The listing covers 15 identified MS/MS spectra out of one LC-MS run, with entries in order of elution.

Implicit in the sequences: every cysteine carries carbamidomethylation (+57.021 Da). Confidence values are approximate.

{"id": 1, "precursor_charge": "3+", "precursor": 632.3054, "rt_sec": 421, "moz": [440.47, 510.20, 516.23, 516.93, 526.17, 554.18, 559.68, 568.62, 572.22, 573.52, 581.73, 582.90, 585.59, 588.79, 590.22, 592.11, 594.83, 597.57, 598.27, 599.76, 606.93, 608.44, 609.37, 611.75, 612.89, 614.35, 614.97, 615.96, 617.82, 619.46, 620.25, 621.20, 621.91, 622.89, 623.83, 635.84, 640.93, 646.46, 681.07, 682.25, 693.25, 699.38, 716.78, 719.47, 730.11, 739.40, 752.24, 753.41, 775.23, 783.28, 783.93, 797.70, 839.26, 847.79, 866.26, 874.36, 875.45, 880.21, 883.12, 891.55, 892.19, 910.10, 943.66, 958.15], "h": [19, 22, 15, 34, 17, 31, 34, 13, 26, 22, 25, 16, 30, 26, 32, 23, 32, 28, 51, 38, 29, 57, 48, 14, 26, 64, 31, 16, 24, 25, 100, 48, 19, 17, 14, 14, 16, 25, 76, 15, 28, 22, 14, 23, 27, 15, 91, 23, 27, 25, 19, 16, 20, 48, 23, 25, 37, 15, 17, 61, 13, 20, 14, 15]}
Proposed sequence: LSEQKEENGQAGNPEHK (prob. 0.99)
Precursor error: +6.7 ppm
Taxon: Trichococcus patagoniensis
Precursor neutral mass: 1893.894 Da
Stretches of unproven order: K5-E7, N8-Q10, A11-N13, P14-K17
Annotated peaks: 510.20 [y4] | 752.24 [y7] | 526.17 [y10++] | 719.47 [y13++] | 783.28 [y14++] | 847.79 [y15++] | 891.55 [y16++] | 594.83 [y16+++] | 572.22 [b10++] | 693.25 [b13++] | 753.41 [y7 isotope]

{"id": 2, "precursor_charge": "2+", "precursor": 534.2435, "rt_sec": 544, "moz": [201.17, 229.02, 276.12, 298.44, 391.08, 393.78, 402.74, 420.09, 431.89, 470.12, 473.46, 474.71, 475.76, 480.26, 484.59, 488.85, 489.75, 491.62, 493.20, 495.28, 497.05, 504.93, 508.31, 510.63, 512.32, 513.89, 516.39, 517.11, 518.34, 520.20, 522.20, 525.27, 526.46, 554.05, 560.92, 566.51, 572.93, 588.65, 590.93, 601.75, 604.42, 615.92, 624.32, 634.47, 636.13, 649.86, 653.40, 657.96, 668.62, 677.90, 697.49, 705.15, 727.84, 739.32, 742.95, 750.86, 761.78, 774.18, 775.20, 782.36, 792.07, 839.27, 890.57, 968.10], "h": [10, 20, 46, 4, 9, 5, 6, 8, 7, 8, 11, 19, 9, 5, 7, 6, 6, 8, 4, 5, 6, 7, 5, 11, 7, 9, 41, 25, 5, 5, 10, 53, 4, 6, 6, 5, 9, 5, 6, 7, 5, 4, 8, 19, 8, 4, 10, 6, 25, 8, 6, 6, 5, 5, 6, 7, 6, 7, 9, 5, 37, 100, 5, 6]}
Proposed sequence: VEGNNYDTR (prob. 0.99)
Precursor error: +4.2 ppm
Taxon: Trichococcus patagoniensis
Precursor neutral mass: 1066.472 Da
Stretches of unproven order: N4-Y6, T8-R9
Annotated peaks: 276.12 [y2] | 391.08 [y3] | 782.36 [y6] | 839.27 [y7] | 420.09 [y7++] | 484.59 [y8++] | 229.02 [b2] | 792.07 [b7] | 497.05 [b5-NH3] | 774.18 [b7-H2O] | 775.20 [b7-NH3] | 201.17 [a2] | 525.27 [parent-H2O++]

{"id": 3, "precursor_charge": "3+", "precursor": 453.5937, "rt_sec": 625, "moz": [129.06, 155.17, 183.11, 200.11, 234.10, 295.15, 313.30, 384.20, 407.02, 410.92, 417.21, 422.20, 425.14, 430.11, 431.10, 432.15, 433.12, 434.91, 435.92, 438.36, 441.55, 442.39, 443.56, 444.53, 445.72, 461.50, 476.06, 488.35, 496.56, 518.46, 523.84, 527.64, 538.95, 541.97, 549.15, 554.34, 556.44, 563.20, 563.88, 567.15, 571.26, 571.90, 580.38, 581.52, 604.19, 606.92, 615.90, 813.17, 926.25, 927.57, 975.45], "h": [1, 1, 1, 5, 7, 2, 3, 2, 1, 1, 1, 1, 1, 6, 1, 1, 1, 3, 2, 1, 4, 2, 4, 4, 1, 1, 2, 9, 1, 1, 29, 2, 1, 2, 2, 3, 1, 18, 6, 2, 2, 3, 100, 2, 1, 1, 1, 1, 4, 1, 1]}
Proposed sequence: AKLAAGNEKLESK (prob. 0.99)
Precursor error: +2.0 ppm
Taxon: Trichococcus patagoniensis
Precursor neutral mass: 1357.759 Da
Stretches of unproven order: A5-E11, S12-K13
Annotated peaks: 234.10 [y2] | 488.35 [y9++] | 523.84 [y10++] | 580.38 [y11++] | 430.11 [y12+++] | 200.11 [b2] | 313.30 [b3] | 563.20 [b11++] | 571.26 [y11-H2O++] | 554.34 [b11-H2O++]

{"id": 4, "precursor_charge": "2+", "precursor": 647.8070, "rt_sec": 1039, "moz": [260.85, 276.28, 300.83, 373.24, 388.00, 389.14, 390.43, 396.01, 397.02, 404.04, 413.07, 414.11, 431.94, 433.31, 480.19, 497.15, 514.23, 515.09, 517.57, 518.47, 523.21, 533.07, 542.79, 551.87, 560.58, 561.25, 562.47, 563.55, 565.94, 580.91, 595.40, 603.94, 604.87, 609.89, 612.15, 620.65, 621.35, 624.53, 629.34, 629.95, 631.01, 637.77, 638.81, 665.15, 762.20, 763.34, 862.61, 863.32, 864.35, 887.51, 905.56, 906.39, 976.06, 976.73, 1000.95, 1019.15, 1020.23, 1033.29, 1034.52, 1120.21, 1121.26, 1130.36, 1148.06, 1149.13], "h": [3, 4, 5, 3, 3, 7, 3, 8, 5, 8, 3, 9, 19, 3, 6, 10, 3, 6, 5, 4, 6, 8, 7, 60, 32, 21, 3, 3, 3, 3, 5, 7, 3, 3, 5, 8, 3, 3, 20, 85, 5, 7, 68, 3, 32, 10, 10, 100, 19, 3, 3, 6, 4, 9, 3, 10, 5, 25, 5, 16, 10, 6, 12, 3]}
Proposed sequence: SSSGLTDEEIEK (prob. 0.99)
Precursor error: +4.5 ppm
Taxon: Trichococcus patagoniensis
Precursor neutral mass: 1293.599 Da
Stretches of unproven order: G4-L5, D7-E9
Annotated peaks: 389.14 [y3] | 762.20 [y6] | 863.32 [y7] | 1033.29 [y9] | 1120.21 [y10] | 560.58 [y10++] | 431.94 [b5] | 533.07 [b6] | 1019.15 [b10] | 1148.06 [b11] | 551.87 [y10-H2O++] | 300.83 [b4-H2O] | 414.11 [b5-H2O] | 515.09 [b6-H2O] | 1130.36 [b11-H2O] | 404.04 [a5] | 638.81 [parent-H2O++] | 763.34 [y6 isotope] | 864.35 [y7 isotope] | 1020.23 [b10 isotope] | 1121.26 [y10 isotope] | 1149.13 [b11 isotope]

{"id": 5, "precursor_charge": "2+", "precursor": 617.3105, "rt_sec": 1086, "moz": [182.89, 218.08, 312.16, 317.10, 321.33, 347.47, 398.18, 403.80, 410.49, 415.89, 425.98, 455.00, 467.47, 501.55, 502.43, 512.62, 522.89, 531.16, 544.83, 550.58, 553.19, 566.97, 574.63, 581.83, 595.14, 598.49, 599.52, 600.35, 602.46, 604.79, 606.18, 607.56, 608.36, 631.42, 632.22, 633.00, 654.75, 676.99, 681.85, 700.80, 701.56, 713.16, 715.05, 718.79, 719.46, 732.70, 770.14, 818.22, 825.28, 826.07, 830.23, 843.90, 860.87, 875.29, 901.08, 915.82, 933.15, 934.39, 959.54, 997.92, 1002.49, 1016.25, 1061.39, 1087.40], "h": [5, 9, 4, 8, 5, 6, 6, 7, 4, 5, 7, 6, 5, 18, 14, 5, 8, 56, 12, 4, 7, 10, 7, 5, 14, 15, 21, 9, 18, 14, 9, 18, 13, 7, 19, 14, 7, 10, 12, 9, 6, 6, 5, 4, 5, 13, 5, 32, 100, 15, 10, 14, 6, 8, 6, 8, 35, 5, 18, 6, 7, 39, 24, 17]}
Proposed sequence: TAKDWVEGEAK (prob. 0.99)
Precursor error: +2.2 ppm
Taxon: Trichococcus patagoniensis
Precursor neutral mass: 1232.606 Da
Stretches of unproven order: V6-E7, G8-E9
Annotated peaks: 218.08 [y2] | 632.22 [y6] | 818.22 [y7] | 933.15 [y8] | 1061.39 [y9] | 531.16 [y9++] | 566.97 [y10++] | 830.23 [b7] | 1016.25 [b9] | 1087.40 [b10] | 398.18 [b4-H2O]

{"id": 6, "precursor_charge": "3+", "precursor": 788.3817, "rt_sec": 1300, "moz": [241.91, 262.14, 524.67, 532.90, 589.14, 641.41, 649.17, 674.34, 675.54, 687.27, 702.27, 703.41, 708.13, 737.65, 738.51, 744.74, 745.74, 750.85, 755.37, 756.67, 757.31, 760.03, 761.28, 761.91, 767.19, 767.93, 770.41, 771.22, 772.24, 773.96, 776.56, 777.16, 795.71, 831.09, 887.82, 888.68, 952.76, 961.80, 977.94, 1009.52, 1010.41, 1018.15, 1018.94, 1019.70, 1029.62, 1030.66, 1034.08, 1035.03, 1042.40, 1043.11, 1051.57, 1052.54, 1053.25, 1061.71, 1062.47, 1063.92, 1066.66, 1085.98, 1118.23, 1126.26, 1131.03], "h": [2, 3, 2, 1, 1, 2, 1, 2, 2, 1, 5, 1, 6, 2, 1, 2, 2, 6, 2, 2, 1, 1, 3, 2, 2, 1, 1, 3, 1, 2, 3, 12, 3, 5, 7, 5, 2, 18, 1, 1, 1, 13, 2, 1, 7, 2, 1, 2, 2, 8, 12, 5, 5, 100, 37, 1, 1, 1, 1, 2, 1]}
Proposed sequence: IQSLM[Oxidation]NADQSIVNENANKDSR (prob. 0.90)
Precursor error: +2.1 ppm
Taxon: Trichococcus patagoniensis
Precursor neutral mass: 2362.123 Da
Stretches of unproven order: D8-D19, S20-R21
Annotated peaks: 262.14 [y2] | 795.71 [y14++] | 831.09 [y15++] | 887.82 [y16++] | 961.80 [y17++] | 1018.15 [y18++] | 1061.71 [y19++] | 708.13 [y19+++] | 750.85 [y20+++] | 1051.57 [b19++] | 1029.62 [y9-H2O] | 1030.66 [y9-H2O isotope]

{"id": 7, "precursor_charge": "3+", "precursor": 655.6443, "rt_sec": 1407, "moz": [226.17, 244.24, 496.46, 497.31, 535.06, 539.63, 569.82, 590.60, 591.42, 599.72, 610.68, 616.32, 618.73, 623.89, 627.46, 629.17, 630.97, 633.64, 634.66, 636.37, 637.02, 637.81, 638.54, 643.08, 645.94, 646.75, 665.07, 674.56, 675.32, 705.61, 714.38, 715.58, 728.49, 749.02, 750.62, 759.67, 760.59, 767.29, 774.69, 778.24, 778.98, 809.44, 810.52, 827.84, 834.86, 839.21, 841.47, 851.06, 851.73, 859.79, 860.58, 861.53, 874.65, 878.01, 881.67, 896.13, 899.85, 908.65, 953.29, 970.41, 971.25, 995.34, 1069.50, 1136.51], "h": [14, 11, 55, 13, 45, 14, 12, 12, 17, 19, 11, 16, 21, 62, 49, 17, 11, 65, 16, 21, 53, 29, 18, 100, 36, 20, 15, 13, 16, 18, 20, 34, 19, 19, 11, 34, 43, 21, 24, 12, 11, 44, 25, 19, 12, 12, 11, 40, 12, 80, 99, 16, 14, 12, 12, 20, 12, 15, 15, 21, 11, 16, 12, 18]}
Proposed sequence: LLHEYNAEVEMTPM[Oxidation]GSK (prob. 0.90)
Precursor error: +4.6 ppm
Taxon: Trichococcus patagoniensis
Precursor neutral mass: 1963.911 Da
Stretches of unproven order: L1-A7, P13-K17
Annotated peaks: 636.37 [y6] | 767.29 [y7] | 995.34 [y9] | 841.47 [b7] | 970.41 [b8] | 1069.50 [b9] | 599.72 [b10++] | 715.58 [b12++] | 535.06 [y5 or b9++] | 971.25 [b8 isotope]

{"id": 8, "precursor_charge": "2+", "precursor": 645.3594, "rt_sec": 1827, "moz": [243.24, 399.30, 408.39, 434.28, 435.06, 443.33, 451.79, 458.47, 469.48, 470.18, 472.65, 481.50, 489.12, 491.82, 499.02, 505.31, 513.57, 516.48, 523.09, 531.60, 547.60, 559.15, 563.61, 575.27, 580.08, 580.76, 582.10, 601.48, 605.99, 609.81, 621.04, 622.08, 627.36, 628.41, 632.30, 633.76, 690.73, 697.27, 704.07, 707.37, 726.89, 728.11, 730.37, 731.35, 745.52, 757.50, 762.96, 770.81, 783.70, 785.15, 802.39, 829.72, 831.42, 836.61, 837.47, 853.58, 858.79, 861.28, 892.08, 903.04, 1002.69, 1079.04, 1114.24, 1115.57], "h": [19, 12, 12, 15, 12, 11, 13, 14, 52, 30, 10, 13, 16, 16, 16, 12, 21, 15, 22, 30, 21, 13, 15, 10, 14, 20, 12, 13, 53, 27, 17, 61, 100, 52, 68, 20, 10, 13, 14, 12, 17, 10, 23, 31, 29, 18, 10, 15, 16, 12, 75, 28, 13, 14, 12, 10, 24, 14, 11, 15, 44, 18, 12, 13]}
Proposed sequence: STVTVGLGDALTR (prob. 0.99)
Precursor error: +4.3 ppm
Taxon: Trichococcus patagoniensis
Precursor neutral mass: 1288.704 Da
Stretches of unproven order: S1-V3, T4-V5, D9-T12
Annotated peaks: 575.27 [y5] | 632.30 [y6] | 745.52 [y7] | 802.39 [y8] | 1002.69 [y10] | 1115.57 [b12] | 443.33 [y4-NH3] | 470.18 [b5-H2O]

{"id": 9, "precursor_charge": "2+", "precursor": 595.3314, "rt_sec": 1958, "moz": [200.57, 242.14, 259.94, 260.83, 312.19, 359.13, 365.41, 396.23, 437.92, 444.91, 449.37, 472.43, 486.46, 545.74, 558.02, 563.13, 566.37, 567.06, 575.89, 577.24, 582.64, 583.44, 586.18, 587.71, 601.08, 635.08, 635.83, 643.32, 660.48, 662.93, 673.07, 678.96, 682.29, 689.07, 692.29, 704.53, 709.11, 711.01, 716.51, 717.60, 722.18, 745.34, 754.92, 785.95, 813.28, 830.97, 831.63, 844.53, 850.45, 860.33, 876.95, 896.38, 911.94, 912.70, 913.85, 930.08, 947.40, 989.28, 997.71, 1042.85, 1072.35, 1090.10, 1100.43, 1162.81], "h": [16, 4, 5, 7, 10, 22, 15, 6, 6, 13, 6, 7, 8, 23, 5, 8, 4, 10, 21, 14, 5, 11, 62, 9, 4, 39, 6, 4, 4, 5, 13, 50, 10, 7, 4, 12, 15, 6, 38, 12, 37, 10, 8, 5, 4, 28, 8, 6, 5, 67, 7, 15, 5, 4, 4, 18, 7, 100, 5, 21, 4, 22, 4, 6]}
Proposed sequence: VTEDCILVLK (prob. 0.99)
Precursor error: +4.9 ppm
Taxon: Trichococcus patagoniensis
Precursor neutral mass: 1188.648 Da
Stretches of unproven order: C5-L7, L9-K10
Annotated peaks: 259.94 [y2] | 359.13 [y3] | 745.34 [y6] | 860.33 [y7] | 989.28 [y8] | 1090.10 [y9] | 545.74 [y9++] | 444.91 [b4] | 830.97 [b7] | 930.08 [b8] | 1072.35 [y9-H2O] | 813.28 [b7-H2O] | 586.18 [parent-H2O++]

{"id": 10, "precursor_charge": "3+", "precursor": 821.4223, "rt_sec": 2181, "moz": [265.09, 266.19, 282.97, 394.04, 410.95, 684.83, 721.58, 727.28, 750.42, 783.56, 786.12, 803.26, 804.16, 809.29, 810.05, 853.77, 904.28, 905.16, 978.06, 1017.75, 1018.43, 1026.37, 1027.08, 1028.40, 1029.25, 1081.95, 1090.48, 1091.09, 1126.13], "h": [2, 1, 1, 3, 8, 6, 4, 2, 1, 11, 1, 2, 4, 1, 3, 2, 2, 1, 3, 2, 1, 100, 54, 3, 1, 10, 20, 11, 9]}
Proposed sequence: NPAQPFTTSSLQQEAANKLNFR (prob. 0.90)
Precursor error: +4.1 ppm
Taxon: Trichococcus patagoniensis
Precursor neutral mass: 2461.245 Da
Stretches of unproven order: S9-R22
Annotated peaks: 803.26 [y14++] | 853.77 [y15++] | 904.28 [y16++] | 978.06 [y17++] | 1026.37 [y18++] | 684.83 [y18+++] | 1090.48 [y19++] | 1126.13 [y20++] | 783.56 [y21+++] | 410.95 [b4] | 394.04 [b4-NH3] | 1081.95 [y19-H2O++ or y19-NH3++]

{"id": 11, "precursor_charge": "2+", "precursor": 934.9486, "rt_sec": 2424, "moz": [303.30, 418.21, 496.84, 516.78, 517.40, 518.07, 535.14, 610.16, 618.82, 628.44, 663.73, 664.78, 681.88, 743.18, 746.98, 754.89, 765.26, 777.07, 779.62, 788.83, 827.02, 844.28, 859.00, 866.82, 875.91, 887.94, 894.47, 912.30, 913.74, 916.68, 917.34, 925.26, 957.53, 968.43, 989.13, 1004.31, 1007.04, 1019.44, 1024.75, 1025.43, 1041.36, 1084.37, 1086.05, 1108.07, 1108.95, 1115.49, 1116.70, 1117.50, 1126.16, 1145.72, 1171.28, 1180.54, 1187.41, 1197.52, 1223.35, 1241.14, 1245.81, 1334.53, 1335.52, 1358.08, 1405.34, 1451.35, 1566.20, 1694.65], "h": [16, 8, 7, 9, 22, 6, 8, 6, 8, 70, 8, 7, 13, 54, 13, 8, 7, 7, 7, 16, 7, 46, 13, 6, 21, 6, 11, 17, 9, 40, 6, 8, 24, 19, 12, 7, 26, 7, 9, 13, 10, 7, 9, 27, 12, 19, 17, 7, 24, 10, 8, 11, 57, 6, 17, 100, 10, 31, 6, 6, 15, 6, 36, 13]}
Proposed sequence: EYGNAFTELTDPIDQR (prob. 0.90)
Precursor error: +12.7 ppm
Taxon: Trichococcus patagoniensis
Precursor neutral mass: 1867.883 Da
Stretches of unproven order: E1-Y2, G3-N4, T7-E8, P12-I13
Annotated peaks: 303.30 [y2] | 418.21 [y3] | 628.44 [y5] | 743.18 [y6] | 844.28 [y7] | 957.53 [y8] | 1187.41 [y10] | 1334.53 [y11] | 1405.34 [y12] | 788.83 [y14++] | 535.14 [b5] | 912.30 [b8] | 1025.43 [b9] | 1126.16 [b10] | 1241.14 [b11] | 1451.35 [b13] | 1694.65 [b15] | 610.16 [y5-H2O] | 518.07 [b5-NH3] | 765.26 [b7-H2O] | 1223.35 [b11-H2O] | 1335.52 [y11 isotope]

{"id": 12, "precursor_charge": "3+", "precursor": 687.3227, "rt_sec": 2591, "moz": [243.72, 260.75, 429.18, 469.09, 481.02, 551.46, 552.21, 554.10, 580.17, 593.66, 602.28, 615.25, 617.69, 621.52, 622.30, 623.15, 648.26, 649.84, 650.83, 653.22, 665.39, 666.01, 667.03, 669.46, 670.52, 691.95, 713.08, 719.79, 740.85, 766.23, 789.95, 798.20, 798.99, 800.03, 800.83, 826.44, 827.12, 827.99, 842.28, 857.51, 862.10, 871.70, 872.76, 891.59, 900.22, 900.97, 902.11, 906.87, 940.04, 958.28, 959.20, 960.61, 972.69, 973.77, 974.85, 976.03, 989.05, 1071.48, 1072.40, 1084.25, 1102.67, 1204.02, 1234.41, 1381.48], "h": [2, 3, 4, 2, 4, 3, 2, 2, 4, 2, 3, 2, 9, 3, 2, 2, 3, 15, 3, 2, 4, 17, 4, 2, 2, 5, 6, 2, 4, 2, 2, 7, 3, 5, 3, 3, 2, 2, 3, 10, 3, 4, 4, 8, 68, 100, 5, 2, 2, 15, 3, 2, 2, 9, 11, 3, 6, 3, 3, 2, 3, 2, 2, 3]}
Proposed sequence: LM[Oxidation]GFDVFYLTGSDEHGQK (prob. 0.99)
Precursor error: +5.1 ppm
Taxon: Trichococcus patagoniensis
Precursor neutral mass: 2058.946 Da
Stretches of unproven order: F4-D5, D13-E14, H15-K18
Annotated peaks: 469.09 [y4] | 713.08 [y6] | 800.03 [y7] | 857.51 [y8] | 429.18 [y8++] | 958.28 [y9] | 1071.48 [y10] | 1234.41 [y11] | 617.69 [y11++] | 1381.48 [y12] | 740.85 [y13++] | 871.70 [y15++] | 900.22 [y16++] | 973.77 [y17++] | 649.84 [y17+++] | 602.28 [b10++] | 800.83 [y7 isotope] | 959.20 [y9 isotope]

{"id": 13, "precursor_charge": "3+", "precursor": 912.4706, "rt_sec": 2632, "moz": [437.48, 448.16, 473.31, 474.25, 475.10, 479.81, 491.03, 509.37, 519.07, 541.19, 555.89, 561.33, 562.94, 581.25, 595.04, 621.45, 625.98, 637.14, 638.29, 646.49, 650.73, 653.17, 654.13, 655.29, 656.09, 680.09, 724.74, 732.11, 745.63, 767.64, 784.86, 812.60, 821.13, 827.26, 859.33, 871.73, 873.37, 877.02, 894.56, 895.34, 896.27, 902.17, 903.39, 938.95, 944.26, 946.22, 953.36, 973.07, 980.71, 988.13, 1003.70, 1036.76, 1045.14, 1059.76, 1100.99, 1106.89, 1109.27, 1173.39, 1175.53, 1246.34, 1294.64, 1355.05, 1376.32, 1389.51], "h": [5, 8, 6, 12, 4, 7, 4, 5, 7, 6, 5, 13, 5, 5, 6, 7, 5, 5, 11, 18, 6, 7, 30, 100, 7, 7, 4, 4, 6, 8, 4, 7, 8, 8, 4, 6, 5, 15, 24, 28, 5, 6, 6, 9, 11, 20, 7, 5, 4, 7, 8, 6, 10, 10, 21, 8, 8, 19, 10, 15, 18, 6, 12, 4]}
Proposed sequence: ETSTVVNLFQQESVDNAQVTGELVK (prob. 0.90)
Precursor error: +8.7 ppm
Taxon: Trichococcus patagoniensis
Precursor neutral mass: 2734.390 Da
Stretches of unproven order: E1-V6, N7-L8, F9-E12, D15-N16, Q18-V19, T20-K25
Annotated peaks: 873.37 [y8] | 944.26 [y9] | 1173.39 [y11] | 946.22 [y17++] | 1059.76 [y19++] | 1376.32 [b12] | 732.11 [b13++] | 1045.14 [b19++] | 827.26 [b8-NH3] | 1100.99 [y20-NH3++ or y20-H2O++] | 1294.64 [y24-H2O++ or b24++]

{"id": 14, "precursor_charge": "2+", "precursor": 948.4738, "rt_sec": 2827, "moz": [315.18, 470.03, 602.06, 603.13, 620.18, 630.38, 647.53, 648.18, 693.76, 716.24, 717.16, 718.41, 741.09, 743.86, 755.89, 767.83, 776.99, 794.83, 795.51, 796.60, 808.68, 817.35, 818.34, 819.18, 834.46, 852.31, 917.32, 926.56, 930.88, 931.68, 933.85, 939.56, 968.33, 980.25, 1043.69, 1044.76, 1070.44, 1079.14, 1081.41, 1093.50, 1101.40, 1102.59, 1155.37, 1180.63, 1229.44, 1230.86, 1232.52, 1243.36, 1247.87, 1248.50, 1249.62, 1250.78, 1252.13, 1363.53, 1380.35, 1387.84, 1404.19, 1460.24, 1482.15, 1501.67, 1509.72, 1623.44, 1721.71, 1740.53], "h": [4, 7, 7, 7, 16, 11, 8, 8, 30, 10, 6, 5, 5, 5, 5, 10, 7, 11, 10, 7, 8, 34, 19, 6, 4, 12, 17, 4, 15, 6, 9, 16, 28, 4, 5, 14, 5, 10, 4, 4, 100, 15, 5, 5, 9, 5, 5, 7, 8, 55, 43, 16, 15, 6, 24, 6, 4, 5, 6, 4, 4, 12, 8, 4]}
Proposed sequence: FDFTHFGQVTAEELVR (prob. 0.99)
Precursor error: +6.2 ppm
Taxon: Trichococcus patagoniensis
Precursor neutral mass: 1894.933 Da
Stretches of unproven order: F1-F3, A11-E12, L14-V15
Annotated peaks: 716.24 [y6] | 817.35 [y7] | 1101.40 [y10] | 1248.50 [y11] | 693.76 [y12++] | 743.86 [y13++] | 648.18 [b5] | 795.51 [b6] | 852.31 [b7] | 980.25 [b8] | 1079.14 [b9] | 1180.63 [b10] | 1380.35 [b12] | 1509.72 [b13] | 1721.71 [b15] | 1363.53 [b12-NH3] | 620.18 [a5] | 939.56 [parent-H2O++] | 717.16 [y6 isotope] | 796.60 [b6 isotope] | 818.34 [y7 isotope] | 1102.59 [y10 isotope] | 1249.62 [y11 isotope]

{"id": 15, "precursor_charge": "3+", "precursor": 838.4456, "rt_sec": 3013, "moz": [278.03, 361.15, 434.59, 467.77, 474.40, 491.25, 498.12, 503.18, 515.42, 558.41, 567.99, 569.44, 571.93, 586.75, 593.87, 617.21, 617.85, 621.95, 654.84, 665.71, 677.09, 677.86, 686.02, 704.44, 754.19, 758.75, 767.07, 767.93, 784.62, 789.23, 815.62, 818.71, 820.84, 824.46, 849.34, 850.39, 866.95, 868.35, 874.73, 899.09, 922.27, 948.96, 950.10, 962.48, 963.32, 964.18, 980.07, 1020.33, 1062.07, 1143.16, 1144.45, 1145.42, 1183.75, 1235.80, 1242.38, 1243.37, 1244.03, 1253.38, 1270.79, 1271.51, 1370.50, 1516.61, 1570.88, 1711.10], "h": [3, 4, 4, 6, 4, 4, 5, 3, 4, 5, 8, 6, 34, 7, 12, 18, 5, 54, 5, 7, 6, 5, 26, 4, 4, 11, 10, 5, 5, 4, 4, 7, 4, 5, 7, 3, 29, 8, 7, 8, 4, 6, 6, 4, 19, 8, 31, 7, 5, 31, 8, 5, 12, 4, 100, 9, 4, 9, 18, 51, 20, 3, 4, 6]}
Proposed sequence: M[Oxidation]NQQVSYLYQPYNPAILTLIK (prob. 0.99)
Precursor error: +4.5 ppm
Taxon: Trichococcus patagoniensis
Precursor neutral mass: 2512.315 Da
Stretches of unproven order: M1-V5, S6-Y7, P11-N13, P14-L17, T18-K21
Annotated peaks: 868.35 [y8] | 434.59 [y8++] | 1242.38 [y11] | 621.95 [y11++] | 1370.50 [y12] | 767.07 [y13++] | 948.96 [y16++] | 617.21 [b5] | 866.95 [b7] | 980.07 [b8] | 1143.16 [b9] | 571.93 [b9++] | 1271.51 [b10] | 1020.33 [b17++] | 754.19 [y7-NH3] | 1253.38 [b10-H2O] | 686.02 [b6-H2O or y12++] | 758.75 [y13-NH3++ or y13-H2O++] | 1183.75 [b20++ or y20++] | 1243.37 [y11 isotope]

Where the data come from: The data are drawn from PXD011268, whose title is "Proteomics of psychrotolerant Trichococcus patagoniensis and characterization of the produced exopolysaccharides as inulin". The sample was sourced from Trichococcus patagoniensis. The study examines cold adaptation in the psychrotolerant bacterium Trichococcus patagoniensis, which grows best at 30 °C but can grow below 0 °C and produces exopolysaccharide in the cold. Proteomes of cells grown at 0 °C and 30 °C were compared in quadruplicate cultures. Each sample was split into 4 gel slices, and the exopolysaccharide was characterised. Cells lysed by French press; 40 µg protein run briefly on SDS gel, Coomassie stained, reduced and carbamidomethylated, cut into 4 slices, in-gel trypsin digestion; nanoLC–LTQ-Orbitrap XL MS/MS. Recorded for this sample: strain: DSM 18806T; material: cells; treatment: growth at 30 °C; extract: French press lysate, in-gel tryptic digest; fraction: gel slice a. Proteins were subjected to digestion with trypsin. Precursors were fragmented using CID. Fragment masses are of low resolution, good to about 0.5 m/z.